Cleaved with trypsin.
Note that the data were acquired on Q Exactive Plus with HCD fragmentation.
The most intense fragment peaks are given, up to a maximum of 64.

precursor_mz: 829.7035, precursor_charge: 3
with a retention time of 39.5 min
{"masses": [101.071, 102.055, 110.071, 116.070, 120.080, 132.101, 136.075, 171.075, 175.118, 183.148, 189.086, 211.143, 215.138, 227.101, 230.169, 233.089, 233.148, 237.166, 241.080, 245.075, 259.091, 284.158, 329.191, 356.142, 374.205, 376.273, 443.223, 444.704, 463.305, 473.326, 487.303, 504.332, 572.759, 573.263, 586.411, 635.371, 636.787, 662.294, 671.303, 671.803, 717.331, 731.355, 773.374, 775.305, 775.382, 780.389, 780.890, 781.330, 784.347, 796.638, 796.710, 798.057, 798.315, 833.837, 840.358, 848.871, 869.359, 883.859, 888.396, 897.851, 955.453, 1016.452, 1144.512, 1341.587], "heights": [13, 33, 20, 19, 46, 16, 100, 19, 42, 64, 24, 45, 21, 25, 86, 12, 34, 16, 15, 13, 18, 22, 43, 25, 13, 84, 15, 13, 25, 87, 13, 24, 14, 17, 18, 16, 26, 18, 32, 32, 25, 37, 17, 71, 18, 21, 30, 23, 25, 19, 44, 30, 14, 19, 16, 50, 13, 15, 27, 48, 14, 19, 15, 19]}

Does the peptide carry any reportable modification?
Affirmative: a TMT 6/10/11-plex tag on the N-terminus and phosphorylation on S10.

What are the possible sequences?
[TMT6plex]-YENHDAGQQS[Phospho]PEEPIYSTL
Reliability: almost certain

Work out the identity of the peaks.
immonium Q 101.07, immonium E 102.06, immonium H 110.07, y1 132.10, immonium Y 136.08, y2-H2O 215.14, cleaved tag 230.17, y2 233.15, PEE internal 356.14, PIY internal 374.21, b5++ 444.70, b8++ 572.76, b8++ isotope 573.26, b9++ 636.79, b10-H3PO4++ 671.30, b10-H3PO4++ isotope 671.80, b4 773.37, b12-H3PO4++ 784.35, b13-H3PO4++ 848.87, b5 888.40, b13++ 897.85, b7 1016.45, b8 1144.51, b10-H3PO4 1341.59

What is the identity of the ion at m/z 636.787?
It is b9++ at m/z 636.787: the first 9 residues (YENHDAGQQ), charge 2+.

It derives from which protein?
Chloride intracellular channel protein (clic5b, Q6NXB5), residues 35 to 53.

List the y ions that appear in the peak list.
y1 and y2.